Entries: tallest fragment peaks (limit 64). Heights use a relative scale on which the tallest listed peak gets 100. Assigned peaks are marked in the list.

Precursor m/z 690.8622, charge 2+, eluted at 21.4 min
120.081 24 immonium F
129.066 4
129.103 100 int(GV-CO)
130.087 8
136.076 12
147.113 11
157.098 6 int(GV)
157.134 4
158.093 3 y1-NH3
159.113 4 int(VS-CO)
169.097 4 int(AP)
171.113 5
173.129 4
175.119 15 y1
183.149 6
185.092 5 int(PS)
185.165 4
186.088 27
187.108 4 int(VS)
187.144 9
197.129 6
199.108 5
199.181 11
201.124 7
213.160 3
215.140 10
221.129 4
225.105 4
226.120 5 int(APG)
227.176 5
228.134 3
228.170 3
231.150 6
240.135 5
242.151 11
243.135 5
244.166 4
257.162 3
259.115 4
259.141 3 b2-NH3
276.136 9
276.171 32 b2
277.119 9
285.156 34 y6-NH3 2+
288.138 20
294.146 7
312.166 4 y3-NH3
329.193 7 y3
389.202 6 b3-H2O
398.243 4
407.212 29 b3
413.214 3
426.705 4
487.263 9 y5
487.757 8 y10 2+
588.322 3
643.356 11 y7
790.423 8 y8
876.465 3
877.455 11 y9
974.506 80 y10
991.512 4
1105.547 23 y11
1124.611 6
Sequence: FKMPSFGVSAPGR
ID confidence: 0.99
Other candidates: none in contention
Monoisotopic mass: 1379.7020 Da
Precursor mass error: +5.7 ppm
Intensity explained: 62%
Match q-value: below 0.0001
Protein match: Protein AHNAK2 (AHNAK2, Q8IVF2)
Protein's organism: Homo sapiens
Order taken from the database: F1-K2, G7-V8, S9-A10, P11-G12

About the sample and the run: Organism of origin: Homo sapiens. Sample conditions: strain: Panc-1; material: pancreatic ductal adenocarcinoma cells; treatment: pull-down with bait Flag-PAI-1; extract: anti-Flag immunoprecipitate. Protein cleavage by trypsin. Precursors were fragmented using HCD; instrument: Q Exactive Plus.